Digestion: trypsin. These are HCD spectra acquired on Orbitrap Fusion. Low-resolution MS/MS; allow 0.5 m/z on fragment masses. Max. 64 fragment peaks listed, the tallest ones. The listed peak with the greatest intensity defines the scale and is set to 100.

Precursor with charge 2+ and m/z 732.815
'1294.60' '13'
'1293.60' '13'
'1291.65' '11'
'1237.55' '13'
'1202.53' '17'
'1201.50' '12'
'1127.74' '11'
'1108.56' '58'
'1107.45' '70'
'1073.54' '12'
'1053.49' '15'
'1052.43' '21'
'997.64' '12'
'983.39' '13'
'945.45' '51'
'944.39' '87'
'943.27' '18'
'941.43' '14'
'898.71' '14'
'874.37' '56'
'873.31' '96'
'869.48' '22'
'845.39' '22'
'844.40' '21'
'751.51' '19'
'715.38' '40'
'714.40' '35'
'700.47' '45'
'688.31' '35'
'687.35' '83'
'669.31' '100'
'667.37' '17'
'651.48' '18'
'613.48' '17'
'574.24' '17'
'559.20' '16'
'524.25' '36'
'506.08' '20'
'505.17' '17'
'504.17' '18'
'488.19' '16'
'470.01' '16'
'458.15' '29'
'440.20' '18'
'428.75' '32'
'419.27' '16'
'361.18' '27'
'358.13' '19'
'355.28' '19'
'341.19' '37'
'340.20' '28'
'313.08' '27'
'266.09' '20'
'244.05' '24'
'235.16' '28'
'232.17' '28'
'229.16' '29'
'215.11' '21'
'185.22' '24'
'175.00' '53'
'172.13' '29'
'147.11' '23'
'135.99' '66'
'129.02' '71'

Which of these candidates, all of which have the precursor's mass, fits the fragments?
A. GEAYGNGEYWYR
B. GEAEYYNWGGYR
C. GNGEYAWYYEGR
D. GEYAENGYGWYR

C, GNGEYAWYYEGR.

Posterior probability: 99%
Interpreted peaks: y5-H2O 669.31 | y6 873.31 | y7 944.39 | y5 687.35 | y8 1107.45 | imm(Y) 135.99 | y8 M+1 1108.56 | y6 M+1 874.37 | y1 175.00 | y7 M+1 945.45 | b4-NH3 341.19 | y4 524.25 | y5 M+1 688.31 | b3 229.16 | b2 172.13 | b4-H2O 340.20 | y2 232.17 | y3 361.18 | y2-NH3 215.11 | b4 358.13 | b5-NH3 504.17 | b6-H2O 574.24 | b8 941.43 | y10 M+1 1294.60 | y10 1293.60